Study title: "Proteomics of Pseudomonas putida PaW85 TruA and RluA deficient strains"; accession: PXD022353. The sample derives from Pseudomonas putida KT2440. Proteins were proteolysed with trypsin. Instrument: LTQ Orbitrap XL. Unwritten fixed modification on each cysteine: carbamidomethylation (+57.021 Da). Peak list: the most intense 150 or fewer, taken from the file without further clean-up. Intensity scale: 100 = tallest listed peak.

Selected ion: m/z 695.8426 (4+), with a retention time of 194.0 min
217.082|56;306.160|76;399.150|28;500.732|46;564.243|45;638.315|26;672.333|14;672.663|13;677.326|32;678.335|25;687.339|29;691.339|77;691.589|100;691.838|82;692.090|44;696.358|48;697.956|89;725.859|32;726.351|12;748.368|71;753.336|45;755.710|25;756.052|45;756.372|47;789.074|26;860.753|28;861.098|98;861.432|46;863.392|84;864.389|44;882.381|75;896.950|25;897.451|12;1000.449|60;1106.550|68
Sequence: EASEVTNKEGTLAHTLVHDALEEMR 90%
Modified residues: none; Chemical formula: C116H190N34O43S; Calculated mass: 2779.3447 Da; Matched intensity: 59%; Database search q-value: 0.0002; Species: Pseudomonas putida; Residues the ladder does not order: E1-A2, S3-V5, T6-E9, G10-A13, H14-V17, M24-R25
Ions assigned:
691.589: p-NH3(4+)
863.392: y7
691.838: p-NH3(4+) 13C
691.339: p-H2O(4+)
306.160: y2
748.368: y6
1000.449: y8
217.082: internal SE
500.732: y8(2+)
564.243: y4
864.389: y7 13C
692.090: p-NH3(4+) 13C2
677.326: y5
725.859: y12(2+)
860.753: y23(3+)
399.150: b4-H2O
755.710: y20(3+)
896.950: y16(2+)
678.335: y5 13C
897.451: y16(2+) 13C